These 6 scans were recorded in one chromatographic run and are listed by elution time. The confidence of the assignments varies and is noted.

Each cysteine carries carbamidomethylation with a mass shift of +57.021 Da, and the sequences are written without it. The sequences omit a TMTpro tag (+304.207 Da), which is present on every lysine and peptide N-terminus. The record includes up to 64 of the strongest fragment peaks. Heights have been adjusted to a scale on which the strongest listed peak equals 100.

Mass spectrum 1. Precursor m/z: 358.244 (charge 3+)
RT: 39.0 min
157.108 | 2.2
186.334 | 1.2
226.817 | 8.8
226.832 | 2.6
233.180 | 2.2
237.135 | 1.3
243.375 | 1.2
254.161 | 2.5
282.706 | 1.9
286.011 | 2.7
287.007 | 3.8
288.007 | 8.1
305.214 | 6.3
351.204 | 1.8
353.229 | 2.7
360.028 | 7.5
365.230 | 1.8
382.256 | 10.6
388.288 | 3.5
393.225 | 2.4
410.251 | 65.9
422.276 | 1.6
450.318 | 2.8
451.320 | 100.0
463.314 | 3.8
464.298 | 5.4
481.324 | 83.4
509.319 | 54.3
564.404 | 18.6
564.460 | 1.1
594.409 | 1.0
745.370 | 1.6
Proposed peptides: not identified

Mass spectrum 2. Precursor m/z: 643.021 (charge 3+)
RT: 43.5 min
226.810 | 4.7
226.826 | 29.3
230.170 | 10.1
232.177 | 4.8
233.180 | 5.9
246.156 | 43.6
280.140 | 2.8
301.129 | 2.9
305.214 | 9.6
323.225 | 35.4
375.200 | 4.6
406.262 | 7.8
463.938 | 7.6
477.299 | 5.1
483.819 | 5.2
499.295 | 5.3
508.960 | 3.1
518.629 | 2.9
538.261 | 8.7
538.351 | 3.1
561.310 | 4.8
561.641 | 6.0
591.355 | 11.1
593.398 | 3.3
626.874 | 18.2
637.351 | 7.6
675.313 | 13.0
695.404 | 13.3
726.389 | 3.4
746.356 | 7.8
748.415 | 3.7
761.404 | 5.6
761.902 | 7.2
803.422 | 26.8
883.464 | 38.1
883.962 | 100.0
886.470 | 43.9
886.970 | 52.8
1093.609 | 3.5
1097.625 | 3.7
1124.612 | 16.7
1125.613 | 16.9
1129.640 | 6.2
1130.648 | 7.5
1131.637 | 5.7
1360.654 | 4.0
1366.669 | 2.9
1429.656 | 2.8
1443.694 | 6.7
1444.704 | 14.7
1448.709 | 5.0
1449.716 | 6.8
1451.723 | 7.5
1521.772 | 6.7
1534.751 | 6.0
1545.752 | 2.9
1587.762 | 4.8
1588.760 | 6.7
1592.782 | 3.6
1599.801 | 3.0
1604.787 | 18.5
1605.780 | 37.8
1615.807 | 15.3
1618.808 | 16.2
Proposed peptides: none found

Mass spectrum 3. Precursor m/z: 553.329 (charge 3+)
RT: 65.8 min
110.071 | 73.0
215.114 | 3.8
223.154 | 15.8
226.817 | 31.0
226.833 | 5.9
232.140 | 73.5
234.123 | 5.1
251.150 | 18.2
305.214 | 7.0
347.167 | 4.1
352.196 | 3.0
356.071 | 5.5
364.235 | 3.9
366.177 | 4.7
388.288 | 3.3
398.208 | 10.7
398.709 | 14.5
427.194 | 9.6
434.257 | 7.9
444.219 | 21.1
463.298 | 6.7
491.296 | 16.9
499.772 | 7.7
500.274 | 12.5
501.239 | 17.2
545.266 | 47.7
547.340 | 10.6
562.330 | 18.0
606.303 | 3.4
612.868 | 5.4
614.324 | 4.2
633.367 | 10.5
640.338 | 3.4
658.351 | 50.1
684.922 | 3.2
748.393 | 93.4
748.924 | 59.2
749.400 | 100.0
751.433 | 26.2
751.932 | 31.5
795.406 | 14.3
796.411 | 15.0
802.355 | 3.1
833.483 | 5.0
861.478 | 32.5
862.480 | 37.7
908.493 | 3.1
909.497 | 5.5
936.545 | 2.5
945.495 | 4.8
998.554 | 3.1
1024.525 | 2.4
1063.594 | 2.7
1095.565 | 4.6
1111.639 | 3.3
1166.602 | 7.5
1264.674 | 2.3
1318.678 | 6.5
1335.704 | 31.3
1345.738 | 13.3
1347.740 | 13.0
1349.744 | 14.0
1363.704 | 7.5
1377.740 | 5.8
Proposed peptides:
1. ELLEFKDR: 55%
2. anything else: 45%
What each peak is: 305.214 tag ion; 434.257 b1; 547.340 b2; 612.868 y7 2+; 684.922 b6 2+; 936.545 b5; 998.554 y5; 1111.639 y6
Another precursor seems to contribute: WAADIHITPDGR [z=3] - 232.140 y2; 347.167 y3; 444.219 y4; 545.266 y5; 562.330 b2; 633.367 b3; 658.351 y6; 748.393 b4; 795.406 y7; 861.478 b5; 908.493 y8

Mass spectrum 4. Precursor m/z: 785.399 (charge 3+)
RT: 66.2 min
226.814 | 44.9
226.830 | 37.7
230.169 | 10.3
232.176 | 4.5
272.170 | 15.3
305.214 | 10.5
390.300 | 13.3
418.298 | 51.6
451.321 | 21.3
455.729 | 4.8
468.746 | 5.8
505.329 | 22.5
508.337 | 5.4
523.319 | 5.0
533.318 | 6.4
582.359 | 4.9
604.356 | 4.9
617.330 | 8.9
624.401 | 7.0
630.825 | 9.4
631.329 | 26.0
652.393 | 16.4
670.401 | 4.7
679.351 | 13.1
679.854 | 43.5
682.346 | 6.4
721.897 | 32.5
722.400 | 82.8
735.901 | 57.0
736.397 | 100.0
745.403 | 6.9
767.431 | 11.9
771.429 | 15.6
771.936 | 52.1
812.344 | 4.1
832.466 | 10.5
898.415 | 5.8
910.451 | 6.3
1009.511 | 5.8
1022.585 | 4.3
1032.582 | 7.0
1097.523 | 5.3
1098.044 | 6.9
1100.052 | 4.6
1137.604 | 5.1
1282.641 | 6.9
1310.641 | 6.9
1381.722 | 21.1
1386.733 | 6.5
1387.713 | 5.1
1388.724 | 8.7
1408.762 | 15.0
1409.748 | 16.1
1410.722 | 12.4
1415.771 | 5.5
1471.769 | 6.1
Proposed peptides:
1. FASGNEVDVSNYNAMK: 70%
2. anything else: 30%
What each peak is: 305.214 tag ion; 451.321 y1; 523.319 b2; 582.359 y2; 767.431 y4; 910.451 b6; 1009.511 b7; 1282.641 a10; 1310.641 b10

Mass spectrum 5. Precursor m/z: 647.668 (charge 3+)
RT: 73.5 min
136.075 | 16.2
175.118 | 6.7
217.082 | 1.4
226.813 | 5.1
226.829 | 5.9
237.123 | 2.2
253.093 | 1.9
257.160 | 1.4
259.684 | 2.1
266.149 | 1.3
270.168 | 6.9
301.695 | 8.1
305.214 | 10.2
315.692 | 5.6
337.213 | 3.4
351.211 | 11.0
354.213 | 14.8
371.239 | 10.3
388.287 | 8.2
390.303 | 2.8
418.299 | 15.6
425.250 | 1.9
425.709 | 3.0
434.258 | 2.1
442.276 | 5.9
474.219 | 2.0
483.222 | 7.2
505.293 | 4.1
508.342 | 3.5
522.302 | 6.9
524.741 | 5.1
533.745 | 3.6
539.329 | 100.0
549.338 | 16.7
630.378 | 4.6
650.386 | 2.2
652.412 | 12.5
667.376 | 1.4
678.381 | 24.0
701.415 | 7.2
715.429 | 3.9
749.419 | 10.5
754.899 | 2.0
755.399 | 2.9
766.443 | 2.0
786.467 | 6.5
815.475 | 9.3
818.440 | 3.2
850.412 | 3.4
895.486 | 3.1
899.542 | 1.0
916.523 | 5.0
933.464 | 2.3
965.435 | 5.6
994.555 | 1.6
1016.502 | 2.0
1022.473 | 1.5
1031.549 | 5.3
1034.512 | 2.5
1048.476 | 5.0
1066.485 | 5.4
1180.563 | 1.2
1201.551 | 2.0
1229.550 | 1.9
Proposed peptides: unknown

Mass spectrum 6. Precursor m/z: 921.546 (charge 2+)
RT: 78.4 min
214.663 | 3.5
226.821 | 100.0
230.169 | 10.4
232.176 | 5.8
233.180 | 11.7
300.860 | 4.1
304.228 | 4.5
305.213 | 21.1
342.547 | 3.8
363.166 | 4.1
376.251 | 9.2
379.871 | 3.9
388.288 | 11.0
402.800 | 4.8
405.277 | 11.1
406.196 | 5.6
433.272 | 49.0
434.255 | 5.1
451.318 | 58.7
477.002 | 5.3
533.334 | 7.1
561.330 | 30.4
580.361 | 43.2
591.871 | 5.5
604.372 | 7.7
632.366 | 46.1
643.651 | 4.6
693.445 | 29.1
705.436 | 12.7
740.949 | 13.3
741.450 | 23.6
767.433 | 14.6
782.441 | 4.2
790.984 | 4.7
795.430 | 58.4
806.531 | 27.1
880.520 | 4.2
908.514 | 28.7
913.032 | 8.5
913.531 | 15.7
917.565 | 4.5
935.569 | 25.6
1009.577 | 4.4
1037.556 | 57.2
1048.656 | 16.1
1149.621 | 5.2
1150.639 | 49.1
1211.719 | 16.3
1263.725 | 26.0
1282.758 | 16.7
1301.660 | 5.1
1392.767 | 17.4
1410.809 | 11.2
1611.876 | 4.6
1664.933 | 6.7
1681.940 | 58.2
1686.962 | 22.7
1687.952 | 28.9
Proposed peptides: unknown

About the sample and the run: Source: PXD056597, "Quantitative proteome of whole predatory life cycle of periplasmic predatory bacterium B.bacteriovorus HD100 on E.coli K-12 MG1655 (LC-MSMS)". Sampled organism(s): Bdellovibrio bacteriovorus HD100. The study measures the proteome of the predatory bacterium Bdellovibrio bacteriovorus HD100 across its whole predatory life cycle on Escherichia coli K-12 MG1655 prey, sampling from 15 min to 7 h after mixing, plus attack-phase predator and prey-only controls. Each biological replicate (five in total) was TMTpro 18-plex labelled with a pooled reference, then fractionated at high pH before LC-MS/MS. Recorded for this sample: strain: HD100 and K-12 MG1655; material: cell pellet; genotype: wild type; medium: Ca/HEPES buffer. Digestion of the proteins employed trypsin. Measurements were performed with Orbitrap Fusion Lumos as the instrument.